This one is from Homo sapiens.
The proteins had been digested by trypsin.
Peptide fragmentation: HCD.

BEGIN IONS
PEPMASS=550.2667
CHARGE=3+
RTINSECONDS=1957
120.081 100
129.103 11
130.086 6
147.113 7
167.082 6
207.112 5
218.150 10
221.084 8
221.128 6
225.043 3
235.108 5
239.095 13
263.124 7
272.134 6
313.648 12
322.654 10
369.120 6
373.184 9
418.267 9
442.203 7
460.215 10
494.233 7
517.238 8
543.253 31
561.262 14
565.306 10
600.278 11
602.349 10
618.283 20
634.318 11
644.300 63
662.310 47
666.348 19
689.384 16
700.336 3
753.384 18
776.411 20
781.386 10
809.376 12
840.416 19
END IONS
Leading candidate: RDSTTTFSSTM[Oxidation]SLAK
P(correct): 99%
Mods: oxidation on M11; Calculated monoisotopic mass: 1647.7774 Da; Intensity explained: 80%; Cleavages seen: 11 of 14; Source protein: Trafficking kinesin-binding protein 2 (TRAK2, O60296); Residues: 729-743; Species: Homo sapiens; Observed mass: 1647.778 Da; Order taken from the database: R1-D2, S3-T4, S12-L13
Matched peaks:
* 120.081 = F immonium
* 129.103 = y1-H2O
* 130.086 = y1-NH3
* 147.113 = y1
* 207.112 = internal-FS-CO
* 218.150 = y2
* 235.108 = internal-FS
* 272.134 = b2
* 322.654 = b6-H2O(2+)
* 418.267 = y4
* 442.203 = b4-H2O
* 460.215 = b4
* 543.253 = b5-H2O
* 561.262 = b5
* 565.306 = y5
* 602.349 = y6-CH4SO
* 634.318 = a6
* 644.300 = b6-H2O
* 662.310 = b6
* 666.348 = y6
* 689.384 = y7-CH4SO
* 753.384 = y7
* 776.411 = y8-CH4SO
* 781.386 = a7
* 809.376 = b7
* 840.416 = y8